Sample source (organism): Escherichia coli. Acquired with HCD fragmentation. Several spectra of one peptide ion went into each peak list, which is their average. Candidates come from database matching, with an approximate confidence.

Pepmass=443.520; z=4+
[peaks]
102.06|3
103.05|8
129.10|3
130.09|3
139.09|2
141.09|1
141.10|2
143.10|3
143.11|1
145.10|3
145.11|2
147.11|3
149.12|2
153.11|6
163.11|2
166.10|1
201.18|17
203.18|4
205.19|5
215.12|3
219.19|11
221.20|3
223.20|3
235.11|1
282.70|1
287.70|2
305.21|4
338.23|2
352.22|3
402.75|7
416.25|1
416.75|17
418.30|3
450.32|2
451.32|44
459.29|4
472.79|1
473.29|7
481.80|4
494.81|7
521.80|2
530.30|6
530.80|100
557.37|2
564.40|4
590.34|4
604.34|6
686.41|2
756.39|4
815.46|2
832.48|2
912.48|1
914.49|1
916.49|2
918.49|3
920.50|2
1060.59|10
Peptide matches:
1. (itraq8)-LREELDFLK(itraq8) - 0.99
Modifications: an iTRAQ 8-plex tag on the N-terminus and an iTRAQ 8-plex tag on K9; Theoretical neutral mass: 1770.0501 Da; Intensity explained: 62%; Organism: Escherichia coli
Peak assignments:
- y1 +K(itraq8), 451.32
- y2 +L, 564.40
- y2^2+, 282.70
- b1 +(itraq8)-L, 418.30
- b2^2+ +R, 287.70
- b3^2+ +E, 352.22
- b4 +E, 832.48
- b4^2+, 416.75
- b5^2+ +L, 473.29
- b6 +D, 1060.59
- b6^2+, 530.80
- b7^2+ +F, 604.34
- y7-18^2+, 590.34
- b2-17, 557.37
- b3-17, 686.41
- b4-17, 815.46
- b6-18^2+, 521.80
- Imm-E, 102.06
- whole tag, 305.21